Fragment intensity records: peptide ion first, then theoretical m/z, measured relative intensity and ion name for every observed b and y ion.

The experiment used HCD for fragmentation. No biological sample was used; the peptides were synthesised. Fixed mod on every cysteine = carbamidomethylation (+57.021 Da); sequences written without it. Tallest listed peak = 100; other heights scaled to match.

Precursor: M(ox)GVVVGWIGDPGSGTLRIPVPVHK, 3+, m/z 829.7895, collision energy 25
147.11, 5 <y1>
205.06, 15 <b2>
284.17, 5 <y2>
304.13, 67 <b3>
403.20, 40 <b4>
480.29, 5 <y4>
502.27, 26 <b5>
559.29, 6 <b6>
729.43, 69 <y14(2+)>
745.37, 8 <b7>
786.95, 4 <y15(2+)>
815.46, 47 <y16(2+)>
858.45, 9 <b8>
872.00, 32 <y17(2+)>
965.04, 21 <y18(2+)>
993.55, 100 <y19(2+)>
1030.50, 6 <b10>
1043.08, 57 <y20(2+)>
1092.62, 46 <y21(2+)>
1102.60, 4 <b22(2+)>
1457.86, 5 <y14>

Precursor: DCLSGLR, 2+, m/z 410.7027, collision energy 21
175.12, 5 <y1>
276.06, 65 <b2>
345.22, 18 <y3>
353.19, 11 <y6(2+)>
389.15, 7 <b3>
432.26, 86 <y4>
476.18, 3 <b4>
545.34, 100 <y5>
705.37, 2 <y6>

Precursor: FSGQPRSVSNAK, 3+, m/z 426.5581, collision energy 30
147.11, 11 <y1>
218.15, 7 <y2>
235.11, 6 <b2>
332.19, 1 <y3>
419.22, 3 <y4>
429.74, 12 <y8(2+)>
493.77, 2 <y9(2+)>
522.28, 47 <y10(2+)>
565.80, 100 <y11(2+)>
858.48, 9 <y8>

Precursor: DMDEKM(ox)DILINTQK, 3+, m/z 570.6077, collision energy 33
147.11, 30 <y1>
247.07, 23 <b2>
275.17, 14 <y2>
302.18, 3 <y5(2+)>
362.10, 10 <b3>
376.22, 26 <y3>
383.64, 2 <b6(2+)>
441.15, 7 <b7(2+)>
490.26, 70 <y4>
491.14, 7 <b4>
497.70, 2 <b8(2+)>
603.35, 94 <y5>
610.34, 7 <y10(2+)>
619.24, 8 <b5>
674.86, 4 <y11(2+)>
716.43, 100 <y6>
732.37, 16 <y12(2+)>
766.27, 7 <b6>
881.30, 60 <b7>
944.54, 8 <y8>
994.39, 18 <b8>
1091.58, 4 <y9>
1107.47, 6 <b9>
1220.55, 2 <b10>

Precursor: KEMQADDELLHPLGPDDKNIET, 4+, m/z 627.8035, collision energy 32
120.07, 100 <y1>
249.11, 3 <y2>
258.14, 6 <b2>
259.13, 4 <b4(2+)>
294.64, 2 <b5(2+)>
352.16, 2 <b6(2+)>
389.19, 15 <b3>
409.67, 1 <b7(2+)>
466.22, 4 <y8(2+)>
474.19, 2 <b8(2+)>
517.24, 14 <b4>
530.73, 1 <b9(2+)>
588.28, 10 <b5>
597.29, 1 <b16(3+)>
599.80, 3 <y11(2+)>
604.33, 2 <y5>
655.81, 21 <b11(2+)>
668.33, 2 <y12(2+)>
678.33, 1 <b18(3+)>
703.31, 9 <b6>
704.33, 7 <b12(2+)>
707.34, 2 <y19(3+)>
716.34, 10 <b19(3+)>
719.36, 3 <y6>
724.87, 2 <y13(2+)>
754.04, 4 <b20(3+)>
760.87, 9 <b13(2+)>
781.41, 5 <y14(2+)>
789.39, 17 <b14(2+)>
797.05, 2 <b21(3+)>
818.33, 10 <b7>
834.38, 3 <y7>
837.91, 1 <b15(2+)>
895.42, 9 <b16(2+)>
903.45, 2 <y16(2+)>
931.44, 1 <y8>
947.38, 8 <b8>
952.94, 13 <b17(2+)>
988.46, 1 <y9>
1016.99, 6 <b18(2+)>
1060.46, 5 <b9>
1074.01, 2 <b19(2+)>
1130.55, 1 <b20(2+)>
1173.55, 9 <b10>
1198.59, 4 <y11>
1310.60, 2 <b11>

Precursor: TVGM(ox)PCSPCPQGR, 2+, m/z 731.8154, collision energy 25
258.14, 20 <b3>
405.18, 45 <b4>
457.25, 26 <y4>
529.73, 58 <y9(2+)>
631.76, 34 <y11(2+)>
714.34, 26 <y6>
749.30, 14 <b7>
801.37, 21 <y7>
1058.45, 100 <y9>
1262.51, 16 <y11>

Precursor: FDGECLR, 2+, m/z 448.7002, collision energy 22
175.12, 5 <y1>
263.10, 43 <b2>
288.20, 4 <y2>
289.14, 1 <y4(2+)>
317.65, 2 <y5(2+)>
320.12, 4 <b3>
375.17, 1 <y6(2+)>
448.23, 23 <y3>
577.28, 5 <y4>
609.20, 1 <b5>
634.30, 100 <y5>
722.28, 1 <b6>
749.32, 49 <y6>

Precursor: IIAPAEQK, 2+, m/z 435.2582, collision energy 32
147.11, 4 <y1>
227.18, 52 <b2>
275.17, 17 <y2>
286.66, 22 <y5(2+)>
298.21, 5 <b3>
322.17, 4 <y6(2+)>
404.21, 10 <y3>
475.25, 13 <y4>
572.30, 66 <y5>
643.34, 100 <y6>
756.43, 16 <y7>